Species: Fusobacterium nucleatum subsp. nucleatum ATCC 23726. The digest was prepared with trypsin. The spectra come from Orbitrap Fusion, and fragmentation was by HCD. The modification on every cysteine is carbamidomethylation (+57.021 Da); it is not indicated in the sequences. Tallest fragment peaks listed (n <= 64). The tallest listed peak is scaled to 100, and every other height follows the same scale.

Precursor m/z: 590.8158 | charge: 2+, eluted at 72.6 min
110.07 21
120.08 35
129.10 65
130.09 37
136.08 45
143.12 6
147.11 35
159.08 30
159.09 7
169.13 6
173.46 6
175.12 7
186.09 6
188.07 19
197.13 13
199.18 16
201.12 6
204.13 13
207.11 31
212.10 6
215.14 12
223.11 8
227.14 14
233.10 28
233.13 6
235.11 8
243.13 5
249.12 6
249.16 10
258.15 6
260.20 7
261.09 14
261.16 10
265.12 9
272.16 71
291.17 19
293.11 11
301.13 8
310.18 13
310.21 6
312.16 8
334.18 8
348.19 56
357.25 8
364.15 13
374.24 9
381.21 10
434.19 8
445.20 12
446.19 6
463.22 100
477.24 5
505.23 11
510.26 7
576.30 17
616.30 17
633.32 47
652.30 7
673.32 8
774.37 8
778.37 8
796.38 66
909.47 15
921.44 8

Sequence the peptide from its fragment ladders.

Precursor at m/z 590.8158 and 2+, hence neutral mass 1179.617 Da.

y ions in order from the C-terminus, measured from water plus a proton (19.018):
y1 147.11: +128.09 = K
y2 204.13: +57.02 = G
y3 291.17: +87.04 = S
y4 348.19: +57.02 = G
y5 463.22: +115.03 = tentatively D
y6 576.30: +113.08 = L/I
y7 633.32: +57.02 = G
y8 796.38: +163.06 = Y
y9 909.47: +113.09 = L/I
Delta (MH+ - last y): 271.15 = an open gap

For the b series, read from the N-terminus and start from a proton (1.007):
b2 159.08: +158.07 = a gap that may be A + S, or G + T (this step gives no order)
b3 272.16: +113.08 = L/I

Reading, N- to C-terminus: [158.07 Da]LLYGL[115.03 Da]GSGK (unresolved stretches are given as masses). Read L as L or I.

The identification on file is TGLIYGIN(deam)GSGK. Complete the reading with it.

Gap 158.07 -> TG (158.069)
Gap 115.03 -> N(deam) (115.027)
Peptide mass: 1179.614 Da (calculated).

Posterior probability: 99%
Peak assignments:
147.11: y1
204.13: y2
291.17: y3
348.19: y4
463.22: y5
576.30: y6
633.32: y7
796.38: y8
909.47: y9
159.08: b2
272.16: b3
129.10: y1-H2O
130.09: y1-NH3
445.20: y5-H2O
446.19: y5-NH3
616.30: y7-NH3
778.37: y8-H2O
334.18: internal-IYG
136.08: imm. Y